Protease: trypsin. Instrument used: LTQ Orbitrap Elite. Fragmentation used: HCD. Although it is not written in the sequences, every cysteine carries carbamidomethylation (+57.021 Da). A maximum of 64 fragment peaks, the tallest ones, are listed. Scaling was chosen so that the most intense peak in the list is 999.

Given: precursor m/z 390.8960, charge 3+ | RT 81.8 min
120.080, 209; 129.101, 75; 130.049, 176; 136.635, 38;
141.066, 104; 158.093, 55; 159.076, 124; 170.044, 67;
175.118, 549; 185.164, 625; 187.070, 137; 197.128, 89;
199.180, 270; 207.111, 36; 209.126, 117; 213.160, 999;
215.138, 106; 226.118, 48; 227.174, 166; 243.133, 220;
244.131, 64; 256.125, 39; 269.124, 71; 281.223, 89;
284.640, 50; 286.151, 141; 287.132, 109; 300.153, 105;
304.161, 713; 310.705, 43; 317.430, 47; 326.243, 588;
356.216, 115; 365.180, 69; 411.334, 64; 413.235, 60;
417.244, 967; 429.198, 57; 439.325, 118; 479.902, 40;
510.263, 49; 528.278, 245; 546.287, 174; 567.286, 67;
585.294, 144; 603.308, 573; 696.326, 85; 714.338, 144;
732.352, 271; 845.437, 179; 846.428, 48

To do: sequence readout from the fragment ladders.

The precursor ion (m/z 390.8960, charge 3+) has a neutral mass of 1169.666 Da.

y series, read from the C-terminus, starting from water plus a proton (19.018):
y1 175.118: +156.100 = R
y2 304.161: +129.043 = E
y3 417.244: +113.083 = L/I
y4 546.287: +129.043 = E
y5 603.308: +57.021 = G
y6 732.352: +129.044 = E
y7 845.437: +113.085 = L/I
Difference between MH+ and the last y ion: 325.24 = a gap of unknown composition

The b series is read from the N-terminus and starts from a proton (1.007):
b2 213.160: +212.153 = a gap, perhaps L/I + V
b3 326.243: +113.083 = L/I
b4 439.325: +113.082 = L/I

What the steps support is <212.153>LLEGELER; they leave the rest open. Read L as L or I.

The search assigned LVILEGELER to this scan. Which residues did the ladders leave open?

212.153: LV, 212.152 by calculation
Calculated mass 1169.666 Da; observed 1169.666 Da.

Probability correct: 99%
Explained peaks: 158.09 is y1-17 | 159.08 is int(EG-28) | 175.12 is y1 | 185.16 is a2 | 187.07 is int(EG) | 199.18 is int(IL-28) | 209.13 is y3(2+) | 213.16 is b2 | 215.14 is int(LE-28) | 227.17 is int(IL) | 243.13 is int(LE) | 286.15 is y2-18 | 287.13 is y2-17 | 300.15 is int(LEG) | 304.16 is y2 | 326.24 is b3 | 356.22 is int(ILE) | 411.33 is a4 | 417.24 is y3 | 429.20 is int(LEGE) | 439.33 is b4 | 528.28 is y4-18 | 546.29 is y4 | 585.29 is y5-18 | 603.31 is y5 | 714.34 is y6-18 | 732.35 is y6 | 845.44 is y7